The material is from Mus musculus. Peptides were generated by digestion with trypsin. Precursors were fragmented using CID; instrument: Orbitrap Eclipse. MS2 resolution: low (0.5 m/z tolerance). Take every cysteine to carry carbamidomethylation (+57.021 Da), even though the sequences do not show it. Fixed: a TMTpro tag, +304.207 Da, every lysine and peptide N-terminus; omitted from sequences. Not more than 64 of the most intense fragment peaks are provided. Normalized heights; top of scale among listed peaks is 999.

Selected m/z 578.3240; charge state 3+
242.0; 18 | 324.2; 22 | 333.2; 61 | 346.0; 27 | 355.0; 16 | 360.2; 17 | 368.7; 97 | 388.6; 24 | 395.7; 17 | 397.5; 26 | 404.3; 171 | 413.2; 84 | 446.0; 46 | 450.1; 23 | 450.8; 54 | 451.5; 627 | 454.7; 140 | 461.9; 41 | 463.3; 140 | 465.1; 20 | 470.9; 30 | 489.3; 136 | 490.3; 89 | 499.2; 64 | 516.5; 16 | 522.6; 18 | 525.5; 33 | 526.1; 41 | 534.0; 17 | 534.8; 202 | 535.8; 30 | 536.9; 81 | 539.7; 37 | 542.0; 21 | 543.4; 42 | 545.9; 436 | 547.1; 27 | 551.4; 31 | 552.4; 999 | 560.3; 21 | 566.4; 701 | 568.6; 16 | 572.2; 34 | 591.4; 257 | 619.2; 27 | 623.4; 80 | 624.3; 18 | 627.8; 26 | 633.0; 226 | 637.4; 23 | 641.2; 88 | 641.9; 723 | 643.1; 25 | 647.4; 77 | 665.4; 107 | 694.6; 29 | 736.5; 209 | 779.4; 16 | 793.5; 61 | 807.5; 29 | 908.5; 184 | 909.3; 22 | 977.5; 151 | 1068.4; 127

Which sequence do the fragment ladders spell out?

Precursor m/z 578.3240 at 3+ works out to 1731.950 Da neutral mass.

y ladder (C-terminus first), start = water + proton (19.018):
y1 451.5: +432.5 = K(+304.21)
y2 552.4: +100.9 = T
y3 665.4: +113.0 = L/I
Subtracting the last y ion from MH+: 1067.6 = a stretch that the mass alone does not identify

Take a proton (1.007) as the start and read the b series from the N-terminus:
b2 566.4: +565.4 = maybe C(+57.02) + T, or F + N, or M(+15.99) + N, after taking off the terminal +304.21; order not shown
b3 623.4: +57.0 = G
b4 736.5: +113.1 = L/I
b5 793.5: +57.0 = G
b6 908.5: +115.0 = D
b7 1068.4: +159.9 = C(+57.02)
From the final b ion to the full peptide (MH+, water subtracted): 646.5 = a stretch that the mass alone does not identify

Sequence with mass gaps: [565.4 Da]GLGDCLTK. Read L as L or I.

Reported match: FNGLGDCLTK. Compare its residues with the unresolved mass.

[+304.2071]-FN weighs 565.318, for the gap of 565.4.
Its calculated mass is 1731.947 Da, and the precursor gives 1731.950.

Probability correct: 0.99
Labelled peaks:
| m/z | ion |
|---|---|
| 451.5 | y(1) |
| 552.4 | y(2) |
| 665.4 | y(3) |
| 333.2 | y(3)^2 |
| 413.2 | y(4)^2 |
| 470.9 | y(5)^2 |
| 641.2 | y(9)^2 |
| 566.4 | b(2) |
| 623.4 | b(3) |
| 736.5 | b(4) |
| 368.7 | b(4)^2 |
| 793.5 | b(5) |
| 397.5 | b(5)^2 |
| 908.5 | b(6) |
| 454.7 | b(6)^2 |
| 1068.4 | b(7) |
| 534.8 | b(7)^2 |
| 591.4 | b(8)^2 |
| 647.4 | y(3)-H2O |
| 807.5 | y(4)-H2O |
| 624.3 | b(3) M+1 |
| 909.3 | b(6) M+1 |